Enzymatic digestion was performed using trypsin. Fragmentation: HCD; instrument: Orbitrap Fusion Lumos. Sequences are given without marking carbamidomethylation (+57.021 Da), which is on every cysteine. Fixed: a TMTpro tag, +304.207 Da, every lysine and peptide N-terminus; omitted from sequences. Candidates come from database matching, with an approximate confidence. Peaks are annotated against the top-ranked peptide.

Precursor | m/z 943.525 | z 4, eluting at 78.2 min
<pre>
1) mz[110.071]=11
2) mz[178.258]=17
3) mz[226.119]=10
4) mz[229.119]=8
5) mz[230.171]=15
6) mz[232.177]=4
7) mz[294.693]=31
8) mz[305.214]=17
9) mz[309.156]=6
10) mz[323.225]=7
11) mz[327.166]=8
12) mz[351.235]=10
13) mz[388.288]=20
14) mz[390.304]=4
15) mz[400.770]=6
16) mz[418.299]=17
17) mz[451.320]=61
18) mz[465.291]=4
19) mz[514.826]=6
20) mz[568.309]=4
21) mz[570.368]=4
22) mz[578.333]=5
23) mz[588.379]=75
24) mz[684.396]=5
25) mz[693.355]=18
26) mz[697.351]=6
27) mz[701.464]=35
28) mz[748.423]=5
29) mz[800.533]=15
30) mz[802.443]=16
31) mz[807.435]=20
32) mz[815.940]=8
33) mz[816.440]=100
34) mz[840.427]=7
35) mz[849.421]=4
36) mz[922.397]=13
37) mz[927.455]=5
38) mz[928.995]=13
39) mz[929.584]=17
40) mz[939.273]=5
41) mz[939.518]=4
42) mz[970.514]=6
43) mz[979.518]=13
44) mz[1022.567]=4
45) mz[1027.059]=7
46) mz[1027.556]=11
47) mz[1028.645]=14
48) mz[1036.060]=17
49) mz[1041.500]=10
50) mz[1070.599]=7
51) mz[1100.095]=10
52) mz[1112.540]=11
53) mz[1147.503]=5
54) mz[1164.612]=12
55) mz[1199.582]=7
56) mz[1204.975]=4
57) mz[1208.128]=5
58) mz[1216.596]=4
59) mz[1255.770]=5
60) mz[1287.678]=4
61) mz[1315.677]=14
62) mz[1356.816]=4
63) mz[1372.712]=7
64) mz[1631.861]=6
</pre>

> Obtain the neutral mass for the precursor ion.
First m/z − 1.00728, then × 4: 3770.071 Da.

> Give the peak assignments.
451.320: y1 +K, 588.379: y2 +H, 294.693: y2++, 701.464: y3 +L, 351.235: y3++, 800.533: y4 +V, 400.770: y4++, 465.291: y5++ +E, 1028.645: y6 +V, 514.826: y6++, 1255.770: y9 +GGI, 1356.816: y10 +T, 1070.599: y17++, 418.299: b1 +I, 578.333: b2 +C, 693.355: b3 +D, 840.427: b4 +F, 927.455: b5 +S, 1041.500: b6 +N, 1112.540: b7 +A, 1631.861: b9 +SK, 816.440: b9++, 928.995: b11++ +PQ, 979.518: b12++ +T, 1036.060: b13++ +I, 1100.095: b14++ +Q, 1164.612: b15++ +E, 1208.128: b16++ +S, 1315.677: b19++ +TGG, 570.368: y2-H2O, 807.435: b9-H2O++, 970.514: b12-H2O++, 1027.059: b13-H2O++, 1027.556: b13-NH3++, 390.304: a1, 226.119: internal PQ, 229.119: internal VE, 309.156: internal PQT-H2O, 327.166: internal PQT, 568.309: internal PQTIQ, 697.351: internal PQTIQE, 110.071: imm. H, 305.214: whole tag

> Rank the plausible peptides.
ICDFSNASKPQTIQESTGGIVEVLHK - 99%

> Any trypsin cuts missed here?
Missed cleavages: none.